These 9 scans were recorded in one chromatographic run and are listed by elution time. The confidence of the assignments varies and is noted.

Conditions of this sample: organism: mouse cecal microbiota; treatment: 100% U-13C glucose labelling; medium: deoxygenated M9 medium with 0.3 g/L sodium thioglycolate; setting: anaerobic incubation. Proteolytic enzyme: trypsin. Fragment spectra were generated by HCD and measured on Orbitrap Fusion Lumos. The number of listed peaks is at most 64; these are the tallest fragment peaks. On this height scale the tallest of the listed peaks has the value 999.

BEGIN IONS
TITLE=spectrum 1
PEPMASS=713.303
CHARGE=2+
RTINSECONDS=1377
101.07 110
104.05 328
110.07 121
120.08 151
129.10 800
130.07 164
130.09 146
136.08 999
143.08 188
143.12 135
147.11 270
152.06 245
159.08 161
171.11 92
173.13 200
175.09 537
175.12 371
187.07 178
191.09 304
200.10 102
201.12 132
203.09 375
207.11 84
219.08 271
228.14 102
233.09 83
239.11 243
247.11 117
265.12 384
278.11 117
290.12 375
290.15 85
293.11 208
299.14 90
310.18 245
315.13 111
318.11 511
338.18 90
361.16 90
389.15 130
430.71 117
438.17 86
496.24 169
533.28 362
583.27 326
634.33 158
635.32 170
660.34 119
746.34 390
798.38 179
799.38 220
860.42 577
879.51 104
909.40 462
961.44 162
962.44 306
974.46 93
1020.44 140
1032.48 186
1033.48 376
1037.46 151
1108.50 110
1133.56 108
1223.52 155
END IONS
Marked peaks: 147.11: y1 +K, 310.18: y2 +Y, 496.24: y4 +GE, 583.27: y5 +S, 746.34: y6 +Y, 909.40: y7 +Y, 1037.46: y8 +Q, 1108.50: y9 +A, 1223.52: y10 +D, 203.09: b2 +MA, 318.11: b3 +D, 389.15: b4 +A, 129.10: y1-H2O, 130.09: y1-NH3, 1020.44: y8-NH3, 175.09: a2, 290.12: a3, 361.16: a4, 315.13: int(DAQ), 101.07: immonium Q, 104.05: immonium M, 136.08: immonium Y
Assignment: MADAQYYSGEYK - 99%

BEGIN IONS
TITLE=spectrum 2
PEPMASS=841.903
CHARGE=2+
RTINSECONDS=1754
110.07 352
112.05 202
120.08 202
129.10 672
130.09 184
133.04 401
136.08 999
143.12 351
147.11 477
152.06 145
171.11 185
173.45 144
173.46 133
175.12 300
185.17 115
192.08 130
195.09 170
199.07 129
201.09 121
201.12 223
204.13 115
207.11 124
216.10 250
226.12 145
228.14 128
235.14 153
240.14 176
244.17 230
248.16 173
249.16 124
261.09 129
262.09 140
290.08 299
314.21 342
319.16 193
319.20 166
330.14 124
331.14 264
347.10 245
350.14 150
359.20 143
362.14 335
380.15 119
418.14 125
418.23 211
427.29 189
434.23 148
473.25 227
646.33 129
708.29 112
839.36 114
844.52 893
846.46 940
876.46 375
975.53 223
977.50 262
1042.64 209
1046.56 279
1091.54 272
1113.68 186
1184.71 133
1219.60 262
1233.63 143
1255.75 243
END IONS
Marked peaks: 147.11: y1 +K, 248.16: y2 +T, 319.20: y3 +A, 876.46: y7, 975.53: y8 +V, 1046.56: y9 +A, 380.15: b3 +DTY, 708.29: b7, 129.10: y1-H2O, 130.09: y1-NH3, 199.07: b2-H2O, 362.14: b3-H2O, 350.14: int(YAD), 136.08: immonium Y
Assignment: DTYADAAVWNEKATK - 99%

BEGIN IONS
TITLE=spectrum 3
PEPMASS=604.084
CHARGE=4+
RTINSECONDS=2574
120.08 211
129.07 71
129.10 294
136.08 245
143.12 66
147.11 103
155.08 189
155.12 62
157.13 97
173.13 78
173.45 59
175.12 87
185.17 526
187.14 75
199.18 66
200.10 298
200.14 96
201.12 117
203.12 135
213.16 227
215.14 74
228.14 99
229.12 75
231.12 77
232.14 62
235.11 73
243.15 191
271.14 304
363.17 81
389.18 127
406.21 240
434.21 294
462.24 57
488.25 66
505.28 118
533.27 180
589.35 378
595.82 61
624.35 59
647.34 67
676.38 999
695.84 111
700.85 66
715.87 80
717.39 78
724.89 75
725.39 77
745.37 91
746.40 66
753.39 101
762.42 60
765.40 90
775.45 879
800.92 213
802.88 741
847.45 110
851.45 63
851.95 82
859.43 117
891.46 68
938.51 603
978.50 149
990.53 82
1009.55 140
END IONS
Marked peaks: 147.11: y1 +K, 624.35: y6, 753.39: y7 +E, 129.10: y1-H2O, 200.14: y2-H2O, 201.12: y2-NH3, 157.13: a2, 120.08: immonium F, 136.08: immonium Y
Assignment: ALKEYLKPGETGIFLETAHPAK - 60%; something else - 40%
Likely co-fragmented peptide: AGAAYVSPFLGR, charge 2, m/z 604.82; its peaks: 129.07: b2, 175.12: y1, 200.10: b3, 232.14: y2, 271.14: b4, 434.21: b5, 533.27: b6, 589.35: y5, 676.38: y6, 775.45: y7, 938.51: y8, 1009.55: y9

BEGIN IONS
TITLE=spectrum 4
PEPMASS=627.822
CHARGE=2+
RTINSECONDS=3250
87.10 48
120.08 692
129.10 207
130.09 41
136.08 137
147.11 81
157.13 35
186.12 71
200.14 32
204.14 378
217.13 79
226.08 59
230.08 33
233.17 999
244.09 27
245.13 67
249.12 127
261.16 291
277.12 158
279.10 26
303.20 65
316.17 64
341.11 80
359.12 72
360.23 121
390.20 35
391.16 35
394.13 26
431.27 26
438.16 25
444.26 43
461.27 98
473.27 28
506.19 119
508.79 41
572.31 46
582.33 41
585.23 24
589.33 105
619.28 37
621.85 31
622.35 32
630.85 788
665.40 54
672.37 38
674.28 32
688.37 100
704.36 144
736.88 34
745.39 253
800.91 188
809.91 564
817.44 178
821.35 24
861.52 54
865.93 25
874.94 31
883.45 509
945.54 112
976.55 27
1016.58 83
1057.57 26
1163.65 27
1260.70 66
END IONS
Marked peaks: 665.40: y5, 861.52: y7 +PV, 431.27: y7²⁺, 976.55: y8 +D, 279.10: b2 +YD, 394.13: b3 +D, 136.08: immonium Y
Assignment: YDDPVYLITR - 90%
Likely co-fragmented peptide: IFENDPFAKLDQTGVGK, charge 3, m/z 626.99; its peaks: 147.11: y1, 204.14: y2, 261.16: b2, 303.20: y3, 360.23: y4, 390.20: b3, 461.27: y5, 589.33: y6, 619.28: b5, 704.36: y7, 817.44: y8, 945.54: y9, 1016.58: y10, 1163.65: y11, 1260.70: y12

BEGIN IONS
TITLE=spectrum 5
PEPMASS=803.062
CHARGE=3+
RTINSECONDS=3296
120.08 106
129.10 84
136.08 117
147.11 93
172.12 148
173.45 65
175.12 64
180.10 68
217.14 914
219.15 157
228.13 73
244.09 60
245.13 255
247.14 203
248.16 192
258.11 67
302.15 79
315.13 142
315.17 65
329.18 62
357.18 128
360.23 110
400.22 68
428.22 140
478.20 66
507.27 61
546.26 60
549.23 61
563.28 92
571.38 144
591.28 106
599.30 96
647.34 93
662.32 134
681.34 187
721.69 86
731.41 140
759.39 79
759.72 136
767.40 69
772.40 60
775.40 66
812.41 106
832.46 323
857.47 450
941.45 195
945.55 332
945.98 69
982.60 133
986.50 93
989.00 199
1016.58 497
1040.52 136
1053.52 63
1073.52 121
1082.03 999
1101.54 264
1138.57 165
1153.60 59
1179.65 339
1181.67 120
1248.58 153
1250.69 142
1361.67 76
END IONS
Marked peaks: 175.12: y1 +R, 599.30: y4 +NYF, 812.41: y6 +NV, 941.45: y7 +E, 1040.52: y8 +V, 1153.60: y9 +L, 767.40: y12²⁺ +HDK, 989.00: y16²⁺, 1053.52: y17²⁺ +E, 1082.03: y18²⁺ +G, 721.69: y18³⁺, 1138.57: y19²⁺ +L, 759.39: y19³⁺, 245.13: b2 +ML, 302.15: b3 +G, 681.34: y5-NH3, 1073.52: y18-NH3²⁺, 217.14: a2, 120.08: immonium F, 136.08: immonium Y, 759.72: y19³⁺ 13C
Assignment: MLGESNELHDKLVENVNYFR - 99%
Likely co-fragmented peptide: LGGEAYALTC[Carbamidomethyl]PLITK, charge 2, m/z 803.93; its peaks: 147.11: y1, 228.13: b3, 248.16: y2, 357.18: b4, 428.22: b5, 571.38: y5, 591.28: b6, 662.32: b7, 731.41: y6, 775.40: b8, 832.46: y7, 945.55: y8, 1016.58: y9, 1179.65: y10, 1250.69: y11

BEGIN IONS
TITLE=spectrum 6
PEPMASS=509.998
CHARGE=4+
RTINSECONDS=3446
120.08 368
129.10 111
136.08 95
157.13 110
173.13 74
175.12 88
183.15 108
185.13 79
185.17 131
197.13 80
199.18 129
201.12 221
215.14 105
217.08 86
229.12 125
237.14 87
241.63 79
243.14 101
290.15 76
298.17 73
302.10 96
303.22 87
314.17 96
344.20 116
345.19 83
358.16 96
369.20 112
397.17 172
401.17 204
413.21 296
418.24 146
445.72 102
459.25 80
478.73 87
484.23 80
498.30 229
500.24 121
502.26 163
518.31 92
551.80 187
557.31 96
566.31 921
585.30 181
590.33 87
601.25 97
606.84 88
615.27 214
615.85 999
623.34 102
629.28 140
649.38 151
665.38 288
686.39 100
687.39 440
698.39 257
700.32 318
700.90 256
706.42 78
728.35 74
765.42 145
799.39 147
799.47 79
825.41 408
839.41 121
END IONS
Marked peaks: 175.12: y1 +R, 369.20: y3 +GH, 484.23: y4 +D, 615.27: y5 +M, 728.35: y6 +I, 825.41: y7 +P, 413.21: y7²⁺, 478.73: y8²⁺ +M, 237.14: b2 +VH, 397.17: b3 +C[Carbamidomethyl], 623.34: b5 +II, 839.41: b7 +TD
Assignment: VHC[Carbamidomethyl]IITDIEMPIMDGHR - 99%

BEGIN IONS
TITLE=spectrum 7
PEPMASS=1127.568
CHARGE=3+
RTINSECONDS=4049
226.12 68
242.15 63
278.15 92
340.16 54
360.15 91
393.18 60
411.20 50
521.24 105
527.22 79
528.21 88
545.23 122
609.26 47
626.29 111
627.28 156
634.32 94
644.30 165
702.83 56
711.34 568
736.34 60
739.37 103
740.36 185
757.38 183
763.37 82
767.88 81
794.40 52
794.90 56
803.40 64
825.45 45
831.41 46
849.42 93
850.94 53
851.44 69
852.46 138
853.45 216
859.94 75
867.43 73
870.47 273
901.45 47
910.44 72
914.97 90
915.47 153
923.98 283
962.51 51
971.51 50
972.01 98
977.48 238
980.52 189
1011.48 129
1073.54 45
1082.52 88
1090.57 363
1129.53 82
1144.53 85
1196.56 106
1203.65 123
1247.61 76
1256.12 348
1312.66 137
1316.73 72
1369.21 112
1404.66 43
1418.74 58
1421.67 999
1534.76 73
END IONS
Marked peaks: 278.15: y2 +MK, 393.18: y3 +D, 521.24: y4 +Q, 634.32: y5 +I, 763.37: y6 +E, 910.44: y7 +F, 1011.48: y8 +T, 1082.52: y9 +A, 1196.56: y10 +N, 1421.67: y12 +PQ, 711.34: y12²⁺, 1534.76: y13 +I, 767.88: y13²⁺, 1256.12: y22²⁺, 1312.66: y23²⁺ +L, 1369.21: y24²⁺ +L, 1418.74: y25²⁺ +V, 360.15: b4, 545.23: b6 +GQ, 644.30: b7 +V, 757.38: b8 +L, 870.47: b9 +L, 803.40: b16²⁺, 859.94: b17²⁺ +I, 923.98: b18²⁺ +Q, 980.52: b19²⁺ +I, 1404.66: y12-NH3, 702.83: y12-NH3²⁺, 1247.61: y22-NH3²⁺, 527.22: b6-H2O, 528.21: b6-NH3, 626.29: b7-H2O, 627.28: b7-NH3, 739.37: b8-H2O, 740.36: b8-NH3, 852.46: b9-H2O, 853.45: b9-NH3, 794.40: b16-H2O²⁺, 850.94: b17-H2O²⁺, 851.44: b17-NH3²⁺, 914.97: b18-H2O²⁺, 915.47: b18-NH3²⁺, 971.51: b19-H2O²⁺, 972.01: b19-NH3²⁺, 226.12: int(PQ), 242.15: int(IQ), 340.16: int(PQN), 411.20: int(PQNA), 794.90: b16-H2O²⁺ 13C
Assignment: SGNTGQVLLPTNHNATIQIPQNATFEIQDMK - 99%

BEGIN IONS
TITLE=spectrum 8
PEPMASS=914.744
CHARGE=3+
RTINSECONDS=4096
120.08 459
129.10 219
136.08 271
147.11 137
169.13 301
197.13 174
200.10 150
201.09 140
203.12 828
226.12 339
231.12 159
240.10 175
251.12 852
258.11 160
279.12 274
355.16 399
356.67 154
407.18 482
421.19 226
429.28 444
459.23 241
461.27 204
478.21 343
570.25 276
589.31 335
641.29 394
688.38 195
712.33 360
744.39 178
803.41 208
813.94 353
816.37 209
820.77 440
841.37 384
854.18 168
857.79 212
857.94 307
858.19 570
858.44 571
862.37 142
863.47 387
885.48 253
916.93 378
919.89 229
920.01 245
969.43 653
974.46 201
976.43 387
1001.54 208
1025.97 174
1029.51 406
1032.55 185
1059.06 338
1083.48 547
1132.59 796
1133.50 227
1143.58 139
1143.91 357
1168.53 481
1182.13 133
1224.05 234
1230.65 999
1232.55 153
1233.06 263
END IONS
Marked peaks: 147.11: y1 +K, 429.28: y4 +PGK, 589.31: y5 +C[Carbamidomethyl], 688.38: y6 +V, 803.41: y7 +D, 862.37: y15²⁺, 919.89: y16²⁺ +D, 976.43: y17²⁺ +L, 1025.97: y18²⁺ +V, 1083.48: y19²⁺ +D, 1168.53: y21²⁺ +AV, 1232.55: y22²⁺ +Q, 279.12: b2 +FM, 407.18: b3 +Q, 478.21: b4 +A, 129.10: y1-H2O, 1224.05: y22-NH3²⁺, 251.12: a2, 120.08: immonium F, 1233.06: y22²⁺ 13C
Assignment: FMQAVDVLDC[Carbamidomethyl]LGC[Carbamidomethyl]GNC[Carbamidomethyl]VDVC[Carbamidomethyl]PGKK - 99%

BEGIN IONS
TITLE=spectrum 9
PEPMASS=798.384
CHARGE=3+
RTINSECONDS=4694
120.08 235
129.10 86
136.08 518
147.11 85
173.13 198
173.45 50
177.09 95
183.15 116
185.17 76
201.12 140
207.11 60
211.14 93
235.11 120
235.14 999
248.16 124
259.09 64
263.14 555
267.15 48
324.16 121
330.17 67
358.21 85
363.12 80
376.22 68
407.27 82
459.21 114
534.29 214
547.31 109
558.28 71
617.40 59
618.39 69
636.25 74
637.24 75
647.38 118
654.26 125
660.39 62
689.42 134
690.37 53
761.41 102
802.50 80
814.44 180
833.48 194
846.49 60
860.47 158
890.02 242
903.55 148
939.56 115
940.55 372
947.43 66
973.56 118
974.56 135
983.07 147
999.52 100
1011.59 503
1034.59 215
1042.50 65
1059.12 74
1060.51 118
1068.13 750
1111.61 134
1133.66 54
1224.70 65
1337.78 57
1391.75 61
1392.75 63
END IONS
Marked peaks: 147.11: y1 +K, 248.16: y2 +T, 690.37: y6, 761.41: y7 +A, 860.47: y8 +V, 973.56: y9 +I, 363.12: b3 +MAC[Carbamidomethyl], 129.10: y1-H2O, 136.08: immonium Y, 974.56: y9 13C
Assignment: MAC[Carbamidomethyl]PDPNYETQLIVAIEEATK - 90%